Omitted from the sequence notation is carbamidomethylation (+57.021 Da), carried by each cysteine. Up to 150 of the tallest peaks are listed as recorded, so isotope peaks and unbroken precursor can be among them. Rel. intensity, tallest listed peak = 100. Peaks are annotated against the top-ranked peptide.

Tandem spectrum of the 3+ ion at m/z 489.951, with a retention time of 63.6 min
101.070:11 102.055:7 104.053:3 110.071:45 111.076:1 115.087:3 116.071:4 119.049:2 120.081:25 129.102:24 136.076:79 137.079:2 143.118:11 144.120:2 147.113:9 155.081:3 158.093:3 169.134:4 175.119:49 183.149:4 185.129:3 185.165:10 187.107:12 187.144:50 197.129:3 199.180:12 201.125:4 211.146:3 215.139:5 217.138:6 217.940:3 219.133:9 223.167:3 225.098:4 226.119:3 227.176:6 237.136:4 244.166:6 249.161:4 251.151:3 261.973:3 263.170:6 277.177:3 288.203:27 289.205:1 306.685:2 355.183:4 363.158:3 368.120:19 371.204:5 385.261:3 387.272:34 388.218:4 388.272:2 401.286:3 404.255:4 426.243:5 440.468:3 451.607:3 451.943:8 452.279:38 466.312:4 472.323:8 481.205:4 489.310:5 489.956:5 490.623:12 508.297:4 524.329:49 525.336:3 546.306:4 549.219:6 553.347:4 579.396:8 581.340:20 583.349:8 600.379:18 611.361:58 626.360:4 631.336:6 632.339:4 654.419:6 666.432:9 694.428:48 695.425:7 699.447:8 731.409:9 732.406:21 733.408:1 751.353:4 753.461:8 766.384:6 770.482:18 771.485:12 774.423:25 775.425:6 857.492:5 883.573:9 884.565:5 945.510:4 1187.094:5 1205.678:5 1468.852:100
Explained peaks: {"175.119": "y1 +R", "288.203": "y2 +L", "387.272": "y3 +V", "524.329": "y4 +H", "611.361": "y5 +S", "774.423": "y6 +Y", "451.607": "y11+++", "371.204": "b3 +DVR", "581.340": "b5 +PL", "694.428": "b6 +L", "857.492": "b7 +Y", "158.093": "y1-NH3", "226.119": "b4-NH3++", "187.107": "a2", "553.347": "a5", "666.432": "a6", "489.956": "p+++", "183.149": "int. PL-CO", "199.180": "int. LL-CO", "211.146": "int. PL", "225.098": "int. SH", "227.176": "int. LL", "237.136": "int. HV", "466.312": "int. VRPL", "110.071": "Imm-H", "136.076": "Imm-Y", "111.076": "Imm-H iso1", "137.079": "Imm-Y iso1", "289.205": "y2 iso1", "388.272": "y3 iso1", "525.336": "y4 iso1", "695.425": "b6 iso1", "775.425": "y6 iso1"}
Possible peptides: {"DVRPLLYSHVLR": "99%"}
PTMs: none | Neutral mass: 1466.831 Da

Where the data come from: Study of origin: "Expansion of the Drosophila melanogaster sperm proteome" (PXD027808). Species: Drosophila melanogaster. The protein sample was treated with trypsin for digestion. The instrument in this experiment was Q Exactive.